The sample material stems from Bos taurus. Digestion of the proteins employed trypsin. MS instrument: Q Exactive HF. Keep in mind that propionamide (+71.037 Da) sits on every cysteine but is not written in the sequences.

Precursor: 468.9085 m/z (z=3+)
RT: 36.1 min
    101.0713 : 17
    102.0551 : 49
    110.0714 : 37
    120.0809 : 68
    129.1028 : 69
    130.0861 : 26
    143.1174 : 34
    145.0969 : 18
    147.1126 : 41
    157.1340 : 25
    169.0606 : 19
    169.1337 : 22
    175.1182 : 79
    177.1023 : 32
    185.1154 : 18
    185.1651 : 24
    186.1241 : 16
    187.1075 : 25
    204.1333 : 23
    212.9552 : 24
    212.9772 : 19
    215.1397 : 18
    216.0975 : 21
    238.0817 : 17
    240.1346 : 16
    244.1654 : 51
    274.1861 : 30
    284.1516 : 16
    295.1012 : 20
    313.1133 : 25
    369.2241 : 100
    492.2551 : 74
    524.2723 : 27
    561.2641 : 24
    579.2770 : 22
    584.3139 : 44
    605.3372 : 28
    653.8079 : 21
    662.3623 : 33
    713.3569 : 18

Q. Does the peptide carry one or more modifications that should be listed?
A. Nope.

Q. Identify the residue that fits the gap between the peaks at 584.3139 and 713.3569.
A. gap=129.0430; residue=glutamate (E); residue mass=129.0426

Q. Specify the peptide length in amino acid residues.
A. A total of 13 residues.

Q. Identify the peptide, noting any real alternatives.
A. EPAPPSLESQPPR (0.99)

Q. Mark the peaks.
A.
101.07 → imm. Q
102.06 → a1
175.12 → y1
185.12 → y3++
369.22 → y3
524.27 → int PPSLE
561.26 → b6-H2O
579.28 → b6
584.31 → y5
713.36 → y6

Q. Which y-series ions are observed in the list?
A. y1, y3, y5 and y6.

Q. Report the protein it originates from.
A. Acyl-CoA-binding domain-containing protein 4 (ACBD4, Q2KHT9), residues 161 to 173.

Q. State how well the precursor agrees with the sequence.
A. With a calculated m/z of 468.9088, the error comes to -0.6 ppm.